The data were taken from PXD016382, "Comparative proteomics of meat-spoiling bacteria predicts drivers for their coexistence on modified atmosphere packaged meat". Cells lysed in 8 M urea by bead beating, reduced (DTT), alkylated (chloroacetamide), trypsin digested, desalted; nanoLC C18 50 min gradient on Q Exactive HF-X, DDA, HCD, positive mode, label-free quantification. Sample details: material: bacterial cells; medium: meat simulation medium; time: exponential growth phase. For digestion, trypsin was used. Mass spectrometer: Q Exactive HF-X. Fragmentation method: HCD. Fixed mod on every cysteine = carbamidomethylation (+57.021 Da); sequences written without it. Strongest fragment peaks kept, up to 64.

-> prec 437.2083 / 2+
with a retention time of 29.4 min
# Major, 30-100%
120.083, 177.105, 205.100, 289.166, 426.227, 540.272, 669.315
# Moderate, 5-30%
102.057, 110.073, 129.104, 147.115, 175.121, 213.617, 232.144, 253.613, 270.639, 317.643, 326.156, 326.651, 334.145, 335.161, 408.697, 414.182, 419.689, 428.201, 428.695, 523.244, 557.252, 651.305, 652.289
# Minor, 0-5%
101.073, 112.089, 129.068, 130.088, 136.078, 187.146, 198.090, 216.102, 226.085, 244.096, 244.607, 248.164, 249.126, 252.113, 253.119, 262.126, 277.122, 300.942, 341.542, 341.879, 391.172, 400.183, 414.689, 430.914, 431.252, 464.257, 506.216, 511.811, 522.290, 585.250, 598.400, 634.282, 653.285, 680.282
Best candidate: GFENHGGR
Estimated confidence: high
Modifications: none
Chemical formula: C36H52N14O12
Theoretical neutral mass: 872.3889 Da
Bond coverage: 7 of 7
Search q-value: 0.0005
Taxon: Brochothrix thermosphacta
Measured neutral mass: 872.402 Da
Fragment annotation: 102.06 immonium E, 110.07 immonium H, 112.09 immonium R-NH3, 120.08 immonium F, 175.12 y(1)+, 177.11 a(2)+, 205.10 b(2)+, 213.62 y(4)++, 216.10 EN-CO internal, 226.09 EN-H2O internal, 232.14 y(2)+, 244.10 EN internal, 249.13 FE-CO internal, 252.11 NH internal, 262.13 y(5)-NH3++, 270.64 y(5)++, 277.12 FE internal, 289.17 y(3)+, 326.16 y(6)-H2O++, 326.65 y(6)-NH3++, 334.15 b(3)+, 335.16 y(6)++, 400.18 y(7)-NH3++, 408.70 y(7)++, 426.23 y(4)+, 428.20 prec-H2O++, 428.70 prec-NH3++, 523.24 y(5)-NH3+, 540.27 y(5)+, 557.25 a(5)+, 585.25 b(5)+, 651.31 y(6)-H2O+, 652.29 y(6)-NH3+, 669.32 y(6)+